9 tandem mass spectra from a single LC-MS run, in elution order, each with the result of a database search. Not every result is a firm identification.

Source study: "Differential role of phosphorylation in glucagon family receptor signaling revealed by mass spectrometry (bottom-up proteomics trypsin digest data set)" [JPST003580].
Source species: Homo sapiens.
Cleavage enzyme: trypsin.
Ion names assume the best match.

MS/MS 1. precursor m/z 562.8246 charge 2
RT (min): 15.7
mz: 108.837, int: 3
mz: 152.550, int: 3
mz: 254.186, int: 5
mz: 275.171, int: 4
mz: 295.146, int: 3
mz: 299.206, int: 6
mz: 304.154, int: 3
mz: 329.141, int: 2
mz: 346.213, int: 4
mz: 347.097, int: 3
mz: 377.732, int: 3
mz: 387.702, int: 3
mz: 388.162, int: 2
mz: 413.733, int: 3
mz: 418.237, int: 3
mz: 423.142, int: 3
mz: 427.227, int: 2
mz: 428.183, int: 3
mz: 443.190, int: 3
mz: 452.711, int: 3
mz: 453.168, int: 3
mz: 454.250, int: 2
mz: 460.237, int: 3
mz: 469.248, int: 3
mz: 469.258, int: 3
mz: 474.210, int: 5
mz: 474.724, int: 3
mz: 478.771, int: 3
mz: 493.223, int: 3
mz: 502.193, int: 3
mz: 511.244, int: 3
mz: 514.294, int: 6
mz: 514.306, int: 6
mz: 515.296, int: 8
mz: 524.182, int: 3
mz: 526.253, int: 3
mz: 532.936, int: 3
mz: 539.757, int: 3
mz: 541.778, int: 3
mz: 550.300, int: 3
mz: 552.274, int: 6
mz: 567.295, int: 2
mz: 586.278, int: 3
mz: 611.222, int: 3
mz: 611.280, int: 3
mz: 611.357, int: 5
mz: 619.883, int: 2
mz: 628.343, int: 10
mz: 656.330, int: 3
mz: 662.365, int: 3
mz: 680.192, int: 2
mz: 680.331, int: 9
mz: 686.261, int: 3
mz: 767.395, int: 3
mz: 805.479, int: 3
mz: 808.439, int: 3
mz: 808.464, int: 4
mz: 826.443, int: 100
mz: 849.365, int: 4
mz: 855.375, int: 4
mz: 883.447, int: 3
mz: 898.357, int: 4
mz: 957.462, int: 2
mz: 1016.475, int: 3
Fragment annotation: 826.44 = y(8)+, 628.34 = y(6)+, 552.27 = int PTNPAA, 299.21 = b(2)+, 514.29 = y(5)+, 611.36 = b(5)+, 275.17 = y(2)+, 346.21 = y(3)+, 469.26 = y(9)-NH3++, 808.44 = y(8)-H2O+
Best hit: (cam)-LKPTNPAAQK
Conf.: tentative, 40%

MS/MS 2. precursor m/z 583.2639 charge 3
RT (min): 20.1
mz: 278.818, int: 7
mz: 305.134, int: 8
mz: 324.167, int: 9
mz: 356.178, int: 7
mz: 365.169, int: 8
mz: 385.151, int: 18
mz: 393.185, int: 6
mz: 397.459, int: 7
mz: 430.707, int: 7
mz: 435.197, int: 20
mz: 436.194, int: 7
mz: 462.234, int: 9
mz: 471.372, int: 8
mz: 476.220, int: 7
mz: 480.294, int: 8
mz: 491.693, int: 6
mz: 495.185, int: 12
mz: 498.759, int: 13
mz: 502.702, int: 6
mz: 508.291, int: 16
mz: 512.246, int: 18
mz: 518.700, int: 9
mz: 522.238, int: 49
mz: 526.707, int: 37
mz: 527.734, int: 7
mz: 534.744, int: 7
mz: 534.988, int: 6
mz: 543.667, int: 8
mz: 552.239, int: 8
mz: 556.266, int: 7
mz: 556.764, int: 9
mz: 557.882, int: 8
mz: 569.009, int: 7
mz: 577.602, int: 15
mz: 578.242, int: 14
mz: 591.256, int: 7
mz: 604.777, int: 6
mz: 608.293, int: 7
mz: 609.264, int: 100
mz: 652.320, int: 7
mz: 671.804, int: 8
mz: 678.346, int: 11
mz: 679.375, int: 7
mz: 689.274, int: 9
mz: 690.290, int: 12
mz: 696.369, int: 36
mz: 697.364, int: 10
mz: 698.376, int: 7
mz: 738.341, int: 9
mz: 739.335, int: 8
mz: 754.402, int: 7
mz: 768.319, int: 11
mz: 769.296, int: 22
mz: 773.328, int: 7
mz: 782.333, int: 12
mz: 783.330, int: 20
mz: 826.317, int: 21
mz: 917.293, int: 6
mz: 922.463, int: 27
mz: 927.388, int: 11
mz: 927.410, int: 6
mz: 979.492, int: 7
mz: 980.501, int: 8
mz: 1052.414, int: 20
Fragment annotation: none made
Best hit: no peptide assigned

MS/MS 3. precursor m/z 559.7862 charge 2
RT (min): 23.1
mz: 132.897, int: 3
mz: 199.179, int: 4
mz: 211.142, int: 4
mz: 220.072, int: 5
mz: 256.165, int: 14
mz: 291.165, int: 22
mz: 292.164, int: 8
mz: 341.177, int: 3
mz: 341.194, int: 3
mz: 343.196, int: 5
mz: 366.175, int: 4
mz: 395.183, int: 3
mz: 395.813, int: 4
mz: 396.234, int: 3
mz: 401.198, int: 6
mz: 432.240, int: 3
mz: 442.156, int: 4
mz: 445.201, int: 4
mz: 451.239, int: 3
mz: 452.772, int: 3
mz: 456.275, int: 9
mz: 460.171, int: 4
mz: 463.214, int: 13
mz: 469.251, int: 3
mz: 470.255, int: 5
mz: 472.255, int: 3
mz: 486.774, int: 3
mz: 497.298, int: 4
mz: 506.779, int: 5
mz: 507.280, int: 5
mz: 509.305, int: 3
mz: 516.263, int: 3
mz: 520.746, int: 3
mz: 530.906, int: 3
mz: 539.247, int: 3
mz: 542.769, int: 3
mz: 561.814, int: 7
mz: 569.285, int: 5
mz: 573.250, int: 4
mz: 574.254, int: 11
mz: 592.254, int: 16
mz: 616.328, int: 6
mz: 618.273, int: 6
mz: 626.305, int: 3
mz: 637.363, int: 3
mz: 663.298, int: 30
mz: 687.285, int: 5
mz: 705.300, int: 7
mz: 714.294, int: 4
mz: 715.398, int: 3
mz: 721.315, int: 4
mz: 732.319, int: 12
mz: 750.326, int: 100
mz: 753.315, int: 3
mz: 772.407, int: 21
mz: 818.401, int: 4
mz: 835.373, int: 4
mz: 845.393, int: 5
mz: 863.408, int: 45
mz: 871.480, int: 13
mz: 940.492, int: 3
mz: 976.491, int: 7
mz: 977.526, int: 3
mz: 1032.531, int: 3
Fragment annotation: 750.33 = y(7)+, 863.41 = y(8)+, 663.30 = y(6)+, 291.17 = y(2)+, 592.25 = y(5)+, 256.17 = b(3)+, 463.21 = y(4)+, 732.32 = y(7)-H2O+, 456.28 = b(5)+, 976.49 = y(9)+, 845.39 = y(8)-H2O+, 445.20 = y(4)-H2O+, 509.31 = b(6)-H2O+
Best hit: AAIISAEGDSK(cam)
Conf.: speculative, 35%
Runners-up: AAIISAEGD(cam)SK [speculative, 10%]
The site of the modification is ambiguous.

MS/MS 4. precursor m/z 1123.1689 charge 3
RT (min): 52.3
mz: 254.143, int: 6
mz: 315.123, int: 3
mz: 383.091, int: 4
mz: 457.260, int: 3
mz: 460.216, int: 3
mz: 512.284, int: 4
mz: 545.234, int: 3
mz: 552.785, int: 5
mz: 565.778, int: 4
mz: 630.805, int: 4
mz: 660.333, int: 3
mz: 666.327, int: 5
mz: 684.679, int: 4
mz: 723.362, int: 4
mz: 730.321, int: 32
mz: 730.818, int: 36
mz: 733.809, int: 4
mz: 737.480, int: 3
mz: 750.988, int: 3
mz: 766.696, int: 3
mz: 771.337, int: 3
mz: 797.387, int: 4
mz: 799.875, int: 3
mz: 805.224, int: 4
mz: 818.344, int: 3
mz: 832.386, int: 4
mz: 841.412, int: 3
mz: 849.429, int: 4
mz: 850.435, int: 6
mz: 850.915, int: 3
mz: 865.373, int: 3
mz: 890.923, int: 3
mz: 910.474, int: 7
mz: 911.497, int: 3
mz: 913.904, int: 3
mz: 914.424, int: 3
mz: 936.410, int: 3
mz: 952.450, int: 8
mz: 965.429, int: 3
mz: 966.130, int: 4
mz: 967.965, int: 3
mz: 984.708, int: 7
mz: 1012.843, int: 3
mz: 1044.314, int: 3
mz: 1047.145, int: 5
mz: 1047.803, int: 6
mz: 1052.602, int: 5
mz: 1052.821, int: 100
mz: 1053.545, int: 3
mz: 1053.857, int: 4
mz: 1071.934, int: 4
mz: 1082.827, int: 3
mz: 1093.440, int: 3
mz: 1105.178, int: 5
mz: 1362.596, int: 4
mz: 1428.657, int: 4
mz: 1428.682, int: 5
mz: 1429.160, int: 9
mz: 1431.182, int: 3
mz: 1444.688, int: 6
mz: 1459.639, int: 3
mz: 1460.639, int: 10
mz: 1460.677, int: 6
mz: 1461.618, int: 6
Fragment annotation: 910.47 = b(10)+, 1444.69 = b(15)+, 512.28 = b(4)+, 797.39 = b(9)+, 1362.60 = y(28)-H2O++, 913.90 = y(18)++
Best hit: (cam)-FPPLGGGGGIGYEANPGVPPATM(ox)SGSMMGSDMVR
Conf.: speculative, 15%
Runners-up: (cam)-FPPLGGGGGIGYEANPGVPPATMSGSMM(ox)GSDMVR [speculative, 10%]; (cam)-FPPLGGGGGIGYEANPGVPPATMSGSM(ox)MGSDMVR [speculative, 10%]; (cam)-FPPLGGGGGIGYEANPGVPPATMSGSMMGSDM(ox)VR [speculative, 5%]
The site of the modification is ambiguous.

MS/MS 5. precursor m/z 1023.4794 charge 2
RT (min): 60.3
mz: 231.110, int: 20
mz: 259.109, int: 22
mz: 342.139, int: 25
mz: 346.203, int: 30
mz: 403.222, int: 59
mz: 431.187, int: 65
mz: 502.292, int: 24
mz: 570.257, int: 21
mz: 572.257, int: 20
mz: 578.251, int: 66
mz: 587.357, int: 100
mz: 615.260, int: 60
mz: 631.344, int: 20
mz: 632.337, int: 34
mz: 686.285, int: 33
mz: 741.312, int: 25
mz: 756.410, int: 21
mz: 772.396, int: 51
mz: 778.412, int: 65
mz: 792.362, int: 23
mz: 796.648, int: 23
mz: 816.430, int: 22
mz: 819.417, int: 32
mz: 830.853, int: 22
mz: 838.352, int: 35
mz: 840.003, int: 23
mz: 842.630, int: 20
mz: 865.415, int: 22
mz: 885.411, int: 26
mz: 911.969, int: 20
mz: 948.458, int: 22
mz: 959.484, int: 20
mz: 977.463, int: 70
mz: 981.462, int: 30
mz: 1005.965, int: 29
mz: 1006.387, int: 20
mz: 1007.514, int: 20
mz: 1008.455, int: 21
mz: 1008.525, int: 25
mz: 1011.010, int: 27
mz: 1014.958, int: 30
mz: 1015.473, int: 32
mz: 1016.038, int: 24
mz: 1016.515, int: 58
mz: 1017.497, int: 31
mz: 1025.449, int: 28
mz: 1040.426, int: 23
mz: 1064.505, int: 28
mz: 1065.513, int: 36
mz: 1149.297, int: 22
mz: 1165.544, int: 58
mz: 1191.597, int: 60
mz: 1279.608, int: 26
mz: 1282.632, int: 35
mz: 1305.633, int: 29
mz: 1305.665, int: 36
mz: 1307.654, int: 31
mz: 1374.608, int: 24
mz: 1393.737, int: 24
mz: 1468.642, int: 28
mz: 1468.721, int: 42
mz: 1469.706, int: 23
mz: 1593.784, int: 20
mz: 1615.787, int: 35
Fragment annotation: 578.25 = b(5)+, 431.19 = b(4)+, 778.41 = y(6)+, 1191.60 = y(10)+, 403.22 = y(3)+, 1468.72 = y(12)+, 1615.79 = y(13)+, 838.35 = b(7)-NH3+, 1014.96 = prec-NH3++, 1305.63 = y(11)+, 885.41 = y(15)-H2O++, 342.14 = b(3)-H2O+, 741.31 = b(6)+, 502.29 = y(4)+, 1040.43 = b(9)+, 259.11 = b(2)+, 231.11 = a(2)+, 631.34 = y(5)+
Best hit: (cam)-NSTAFYNNAEVFEVVER
Conf.: fair, 65%

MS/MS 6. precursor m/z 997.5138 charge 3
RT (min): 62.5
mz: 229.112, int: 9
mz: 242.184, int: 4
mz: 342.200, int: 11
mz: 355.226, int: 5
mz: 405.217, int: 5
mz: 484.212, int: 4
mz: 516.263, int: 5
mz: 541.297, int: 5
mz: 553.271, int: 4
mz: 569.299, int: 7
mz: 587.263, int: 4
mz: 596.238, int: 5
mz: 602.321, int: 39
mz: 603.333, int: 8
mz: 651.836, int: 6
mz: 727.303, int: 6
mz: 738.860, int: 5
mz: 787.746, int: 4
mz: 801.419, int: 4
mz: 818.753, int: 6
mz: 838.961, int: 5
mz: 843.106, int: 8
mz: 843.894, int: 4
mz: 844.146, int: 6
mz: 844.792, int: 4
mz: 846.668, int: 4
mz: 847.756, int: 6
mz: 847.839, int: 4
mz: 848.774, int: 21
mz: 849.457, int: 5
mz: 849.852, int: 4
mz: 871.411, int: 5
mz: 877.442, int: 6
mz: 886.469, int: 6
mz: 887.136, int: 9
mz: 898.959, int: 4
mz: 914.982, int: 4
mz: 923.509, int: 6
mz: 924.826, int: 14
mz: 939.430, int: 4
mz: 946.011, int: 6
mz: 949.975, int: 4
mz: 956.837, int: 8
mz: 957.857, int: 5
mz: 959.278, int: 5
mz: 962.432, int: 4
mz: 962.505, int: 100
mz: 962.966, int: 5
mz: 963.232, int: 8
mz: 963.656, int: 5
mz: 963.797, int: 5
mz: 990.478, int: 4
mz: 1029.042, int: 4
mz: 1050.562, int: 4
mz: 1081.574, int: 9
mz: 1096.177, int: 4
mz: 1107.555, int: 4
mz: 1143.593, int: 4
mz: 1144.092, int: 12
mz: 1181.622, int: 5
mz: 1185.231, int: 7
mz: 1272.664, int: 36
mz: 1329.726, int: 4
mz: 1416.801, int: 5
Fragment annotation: none made
Best hit: no peptide assigned

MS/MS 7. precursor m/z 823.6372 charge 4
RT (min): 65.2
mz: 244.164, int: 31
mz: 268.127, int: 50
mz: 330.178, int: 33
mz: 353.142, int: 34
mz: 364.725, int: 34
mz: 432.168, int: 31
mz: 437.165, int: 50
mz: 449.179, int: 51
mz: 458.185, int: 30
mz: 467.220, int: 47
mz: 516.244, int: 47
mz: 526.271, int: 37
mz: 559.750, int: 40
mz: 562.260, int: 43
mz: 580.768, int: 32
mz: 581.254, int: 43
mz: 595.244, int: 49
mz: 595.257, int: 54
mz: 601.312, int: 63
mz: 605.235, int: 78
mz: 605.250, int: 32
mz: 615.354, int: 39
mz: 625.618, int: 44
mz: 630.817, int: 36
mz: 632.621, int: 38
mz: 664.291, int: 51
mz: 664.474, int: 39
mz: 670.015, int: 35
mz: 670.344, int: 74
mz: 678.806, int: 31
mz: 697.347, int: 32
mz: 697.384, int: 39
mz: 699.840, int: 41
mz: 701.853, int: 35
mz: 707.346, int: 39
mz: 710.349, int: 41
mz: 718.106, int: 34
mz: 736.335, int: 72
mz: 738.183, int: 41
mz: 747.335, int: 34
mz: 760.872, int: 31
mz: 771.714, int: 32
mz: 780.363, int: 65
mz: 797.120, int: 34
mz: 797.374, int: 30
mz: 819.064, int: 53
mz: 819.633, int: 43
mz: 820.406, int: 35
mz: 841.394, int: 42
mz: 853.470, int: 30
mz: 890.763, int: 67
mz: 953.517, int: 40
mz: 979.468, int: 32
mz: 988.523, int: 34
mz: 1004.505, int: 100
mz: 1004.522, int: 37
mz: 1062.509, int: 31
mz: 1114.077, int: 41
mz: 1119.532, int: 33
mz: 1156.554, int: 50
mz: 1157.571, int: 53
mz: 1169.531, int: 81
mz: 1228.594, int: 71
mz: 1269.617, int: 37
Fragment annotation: 1004.51 = y(18)++, 1169.53 = b(11)+, 605.24 = b(5)-H2O+, 670.34 = y(18)+++ 13C, 736.34 = b(6)+, 601.31 = y(11)++, 819.06 = y(23)+++, 449.18 = int FDW, 437.17 = b(4)+, 516.24 = int DWLT, 562.26 = int FDWL, 841.39 = y(15)-NH3++, 615.35 = y(5)+, 1269.62 = y(24)-H2O++, 670.02 = y(18)+++, 364.73 = y(6)++
Best hit: SSFDWLTGSSTDPLVDH(cam)TSPSSDSLLFAHK
Conf.: speculative, 35%
Runners-up: SSFDWLTGSSTDPLVD(cam)HTSPSSDSLLFAHK [speculative, 5%]
The site of the modification is ambiguous.

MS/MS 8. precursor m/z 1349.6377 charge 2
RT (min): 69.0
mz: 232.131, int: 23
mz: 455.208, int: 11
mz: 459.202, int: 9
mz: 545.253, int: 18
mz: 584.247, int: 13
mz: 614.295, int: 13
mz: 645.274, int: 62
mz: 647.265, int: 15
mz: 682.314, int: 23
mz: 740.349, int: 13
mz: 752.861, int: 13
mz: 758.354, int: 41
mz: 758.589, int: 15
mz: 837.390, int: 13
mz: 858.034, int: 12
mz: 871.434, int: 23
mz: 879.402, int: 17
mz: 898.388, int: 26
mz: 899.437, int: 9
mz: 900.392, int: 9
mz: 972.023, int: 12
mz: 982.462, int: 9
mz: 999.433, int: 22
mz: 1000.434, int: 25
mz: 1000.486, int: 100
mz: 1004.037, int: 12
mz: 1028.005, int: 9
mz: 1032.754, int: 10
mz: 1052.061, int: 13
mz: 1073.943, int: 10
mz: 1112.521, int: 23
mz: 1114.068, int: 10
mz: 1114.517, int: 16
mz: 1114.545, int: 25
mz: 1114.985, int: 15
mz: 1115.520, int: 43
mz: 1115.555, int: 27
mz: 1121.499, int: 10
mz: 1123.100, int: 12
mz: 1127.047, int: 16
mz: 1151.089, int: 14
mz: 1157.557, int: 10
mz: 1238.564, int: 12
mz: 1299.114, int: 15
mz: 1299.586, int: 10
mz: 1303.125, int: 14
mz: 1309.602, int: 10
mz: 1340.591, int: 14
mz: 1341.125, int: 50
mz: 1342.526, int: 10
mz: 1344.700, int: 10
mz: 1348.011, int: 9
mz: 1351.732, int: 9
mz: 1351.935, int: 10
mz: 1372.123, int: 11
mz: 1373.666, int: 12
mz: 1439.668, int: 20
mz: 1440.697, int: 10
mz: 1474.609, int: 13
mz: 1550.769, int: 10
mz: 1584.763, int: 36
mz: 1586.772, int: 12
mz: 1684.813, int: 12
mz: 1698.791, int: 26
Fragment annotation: 1000.49 = b(8)+, 645.27 = b(5)+, 1341.13 = prec-NH3++, 758.35 = b(6)+, 1584.76 = y(14)+, 1698.79 = y(15)+, 898.39 = y(8)+, 1000.43 = y(9)+ 13C, 682.31 = y(6)+, 1112.52 = y(10)+, 871.43 = b(7)+, 999.43 = y(9)+, 1439.67 = b(12)+, 1114.52 = b(9)+, 740.35 = b(6)-H2O+, 1586.77 = b(13)+, 1309.60 = b(11)-NH3+, 982.46 = b(8)-H2O+
Best hit: (cam)-LSEEEILENPDLFLTSEATDYGR
Conf.: fair, 70%

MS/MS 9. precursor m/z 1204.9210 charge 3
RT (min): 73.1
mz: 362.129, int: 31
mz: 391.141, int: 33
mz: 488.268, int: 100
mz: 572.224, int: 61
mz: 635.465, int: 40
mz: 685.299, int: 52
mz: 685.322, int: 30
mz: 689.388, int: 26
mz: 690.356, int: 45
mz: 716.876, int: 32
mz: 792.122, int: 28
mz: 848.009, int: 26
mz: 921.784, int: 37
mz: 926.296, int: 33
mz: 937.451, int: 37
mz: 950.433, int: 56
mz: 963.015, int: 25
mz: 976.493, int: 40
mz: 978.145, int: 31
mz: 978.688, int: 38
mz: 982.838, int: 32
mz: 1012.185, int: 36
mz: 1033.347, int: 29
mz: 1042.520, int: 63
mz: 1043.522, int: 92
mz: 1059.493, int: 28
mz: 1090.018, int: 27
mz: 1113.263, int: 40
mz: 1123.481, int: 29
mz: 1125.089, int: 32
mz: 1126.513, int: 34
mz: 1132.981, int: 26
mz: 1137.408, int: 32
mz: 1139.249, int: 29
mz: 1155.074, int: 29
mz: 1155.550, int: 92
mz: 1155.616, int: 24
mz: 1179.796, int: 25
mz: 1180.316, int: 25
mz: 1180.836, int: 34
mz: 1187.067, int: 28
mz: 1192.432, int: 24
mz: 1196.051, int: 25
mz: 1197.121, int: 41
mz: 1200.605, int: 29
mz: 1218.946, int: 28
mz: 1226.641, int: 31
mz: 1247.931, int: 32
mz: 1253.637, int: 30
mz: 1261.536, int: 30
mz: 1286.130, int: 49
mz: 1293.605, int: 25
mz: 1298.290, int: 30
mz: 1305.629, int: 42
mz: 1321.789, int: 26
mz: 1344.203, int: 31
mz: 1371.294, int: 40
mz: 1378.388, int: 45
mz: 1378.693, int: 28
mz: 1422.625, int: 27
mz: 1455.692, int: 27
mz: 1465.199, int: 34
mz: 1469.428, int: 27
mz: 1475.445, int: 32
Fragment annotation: 1042.52 = y(9)+, 572.22 = y(5)+, 950.43 = b(17)++, 685.30 = y(6)+, 1286.13 = b(23)++, 1155.07 = b(21)++, 1090.02 = b(20)-NH3++, 1455.69 = b(26)-H2O++, 1293.61 = b(12)+
Best hit: DQAVAVQHSVEEITDNYPQAIVYPFIISSESY
Conf.: tentative, 60%